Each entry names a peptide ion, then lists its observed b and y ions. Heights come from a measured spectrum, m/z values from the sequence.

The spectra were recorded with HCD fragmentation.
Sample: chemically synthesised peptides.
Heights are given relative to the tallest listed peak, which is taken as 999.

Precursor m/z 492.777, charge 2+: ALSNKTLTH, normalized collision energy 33
156.077 999 y1
185.128 315 b2
257.124 295 y2
272.160 65 b3
300.179 14 y5 2+
357.201 57 y6 2+
370.208 110 y3
386.203 28 b4
400.717 371 y7 2+
457.259 239 y8 2+
471.256 269 y4
514.298 23 b5
599.351 156 y5
615.346 55 b6
713.394 146 y6
728.430 60 b7
800.426 734 y7
829.478 79 b8
913.510 20 y8

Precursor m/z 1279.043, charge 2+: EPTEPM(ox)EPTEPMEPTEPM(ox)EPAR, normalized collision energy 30
175.119 63 y1
227.103 68 b2
328.150 377 b3
343.209 569 y3
457.193 259 b4
619.287 61 y5
701.281 564 b6
716.340 999 y6
830.324 217 b7
845.382 74 y7
1043.483 829 y9
1050.950 704 y18 2+
1157.467 82 b10
1172.525 170 y10
1400.618 774 y12
1727.761 251 y15

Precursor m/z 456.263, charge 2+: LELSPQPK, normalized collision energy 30
147.113 368 y1
243.134 679 b2
244.166 438 y2
399.721 435 y7 2+
469.277 446 y4
556.309 459 y5
669.393 999 y6
798.436 434 y7

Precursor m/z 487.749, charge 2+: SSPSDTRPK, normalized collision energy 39
147.113 98 y1
175.071 175 b2
244.166 97 y2
352.190 17 y6 2+
400.267 40 y3
400.717 483 y7 2+
501.314 849 y4
616.341 258 y5
703.373 999 y6
800.426 382 y7

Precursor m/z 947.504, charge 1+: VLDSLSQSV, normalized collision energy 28
118.086 31 y1
205.118 58 y2
213.160 273 b2
328.187 322 b3
333.177 229 y3
415.219 999 b4
420.209 315 y4
528.303 585 b5
533.293 120 y5
615.335 306 b6
620.325 89 y6
735.352 41 y7
743.393 315 b7
830.425 317 b8

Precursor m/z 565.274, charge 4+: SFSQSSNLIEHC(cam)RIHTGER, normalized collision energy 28
175.119 41 y1
235.108 228 b2
322.140 39 b3
432.207 28 y10 3+
514.756 26 y8 2+
545.611 34 y13 3+
553.935 29 b14 3+
574.622 90 y14 3+
583.286 119 y9 2+
599.290 33 y5
603.632 424 y15 3+
646.318 149 y16 3+
647.807 214 y10 2+
675.329 999 y17 3+
704.349 176 y11 2+
724.352 52 y18 3+
760.891 103 y12 2+
817.913 136 y13 2+
861.429 163 y14 2+
904.945 501 y15 2+

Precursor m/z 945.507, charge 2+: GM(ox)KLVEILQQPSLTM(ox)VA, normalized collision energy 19
189.123 13 y2
205.064 10 b2
333.159 26 b3
336.159 104 y3
437.206 142 y4
446.243 49 b4
545.312 183 b5
550.291 30 y5
637.323 17 y6
674.354 112 b6
727.408 12 b13 2+
734.375 999 y7
777.932 29 b14 2+
787.438 388 b7
851.449 163 b15 2+
862.434 228 y8
900.522 226 b8
900.984 305 b16 2+
990.492 188 y9
1028.581 226 b9
1103.577 239 y10
1156.639 580 b10
1216.661 45 y11
1253.692 14 b11
1340.724 20 b12
1345.703 70 y12
1444.772 11 y13
1453.808 90 b13
1554.856 43 b14

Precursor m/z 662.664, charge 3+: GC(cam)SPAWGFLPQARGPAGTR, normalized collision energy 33
175.119 101 y1
218.059 80 b2
305.091 40 b3
333.188 18 y3
457.252 12 y9 2+
473.181 21 b5
501.278 20 y5
505.778 183 y10 2+
558.299 32 y6
562.320 91 y11 2+
635.854 156 y12 2+
659.261 19 b6
664.365 999 y13 2+
757.405 996 y14 2+
792.923 413 y15 2+
841.450 799 y16 2+
884.966 392 y17 2+
1010.549 18 y10

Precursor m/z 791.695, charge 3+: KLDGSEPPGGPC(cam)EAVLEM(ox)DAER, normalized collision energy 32
175.119 390 y1
304.162 148 y2
375.199 347 y3
440.197 108 y7 2+
469.733 108 b10 2+
489.732 55 y8 2+
490.226 222 y4
501.267 79 b5
598.274 65 b12 2+
630.309 721 b6
637.261 395 y5
662.796 162 b13 2+
698.314 169 b14 2+
718.313 74 y12 2+
727.362 145 b7
747.848 93 b15 2+
766.304 873 y6
872.387 113 y16 2+
879.388 999 y7
938.458 663 b10
978.456 521 y8
1049.493 247 y9
1395.621 134 b14

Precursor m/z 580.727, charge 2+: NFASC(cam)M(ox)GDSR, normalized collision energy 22
175.119 24 y1
262.119 591 b2
262.151 137 y2
333.156 305 b3
377.178 19 y3
414.652 50 y7 2+
420.188 56 b4
434.199 69 y4
450.171 125 y8 2+
523.705 176 y9 2+
581.235 928 y5
727.254 21 b6
741.265 194 y6
828.297 621 y7
899.335 999 y8

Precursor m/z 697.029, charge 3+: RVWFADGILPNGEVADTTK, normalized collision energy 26
147.113 17 y1
330.684 7 b5 2+
349.208 28 y3
416.709 60 b7 2+
442.256 6 b3
464.235 25 y4
473.251 87 b8 2+
516.254 999 y10 2+
529.793 24 b9 2+
535.272 56 y5
572.796 240 y11 2+
589.325 22 b4
634.341 61 y6
635.341 26 b11 2+
660.362 20 b5
763.383 31 y7
775.389 53 b6
820.405 110 y8
824.415 16 y16 2+
832.410 373 b7
934.448 102 y9
945.494 737 b8
1031.500 864 y10
1058.578 519 b9
1144.584 55 y11

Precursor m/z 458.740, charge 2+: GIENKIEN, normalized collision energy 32
133.061 967 y1
171.113 999 b2
262.103 61 y2
300.155 101 b3
375.187 97 y3
503.282 285 y4
542.293 96 b5
617.325 503 y5
655.377 165 b6
746.368 979 y6
784.420 169 b7